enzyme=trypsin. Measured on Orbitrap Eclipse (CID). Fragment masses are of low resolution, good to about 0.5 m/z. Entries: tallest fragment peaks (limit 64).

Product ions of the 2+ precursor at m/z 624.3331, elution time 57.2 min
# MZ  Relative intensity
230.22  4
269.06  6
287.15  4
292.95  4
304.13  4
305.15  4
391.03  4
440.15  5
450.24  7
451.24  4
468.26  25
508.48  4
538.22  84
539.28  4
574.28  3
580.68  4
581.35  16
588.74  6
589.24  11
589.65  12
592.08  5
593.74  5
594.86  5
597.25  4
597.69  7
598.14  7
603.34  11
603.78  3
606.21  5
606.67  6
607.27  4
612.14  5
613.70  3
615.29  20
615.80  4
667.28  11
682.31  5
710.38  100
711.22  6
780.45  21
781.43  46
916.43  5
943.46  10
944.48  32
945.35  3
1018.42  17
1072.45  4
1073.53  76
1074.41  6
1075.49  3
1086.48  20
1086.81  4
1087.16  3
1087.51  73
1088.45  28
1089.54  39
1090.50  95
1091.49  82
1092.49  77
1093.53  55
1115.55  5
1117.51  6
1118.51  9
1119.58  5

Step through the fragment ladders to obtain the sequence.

Charge 2+ and m/z 624.3331 put the neutral mass of the precursor at 1246.652 Da.

From a start of water plus a proton (19.018), the y ions read from the C-terminal end:
y2 304.13: +285.11 = a gap (could be E + R, or V + W, in either order)
y4 538.22: +234.09 = a gap (could be A + Y, or F + S, or H + P, or M(+15.99) + S, in either order)
y5 667.28: +129.06 = E
y6 780.45: +113.17 = L/I
Subtract the last y ion from the whole peptide (MH+): 467.21 = Y with the terminal +304.21

b series from the N-terminal end, starting value H+ (1.007):
b1 468.26: +467.25 = Y with the terminal +304.21
b2 581.35: +113.09 = L/I
b3 710.38: +129.03 = E
b4 781.43: +71.05 = A
b5 944.48: +163.05 = Y
b6 1073.53: +129.05 = E
How far from the last b ion to MH+ minus water? 156.12 = R

This spectrum was matched to [TMTpro]-YIEAYER, which has a computed mass of 1246.652 Da. The steps do not tell L from I, so the letters chosen there are not shown by the ladders.

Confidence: 99%
Assigned peaks:
304.13: y2
538.22: y4
667.28: y5
780.45: y6
468.26: b1
581.35: b2
710.38: b3
781.43: b4
944.48: b5
1073.53: b6
287.15: y2-NH3
450.24: y3-NH3
682.31: a3
615.29: precursor-H2O++
539.28: y4 isotope
711.22: b3 isotope
945.35: b5 isotope
1074.41: b6 isotope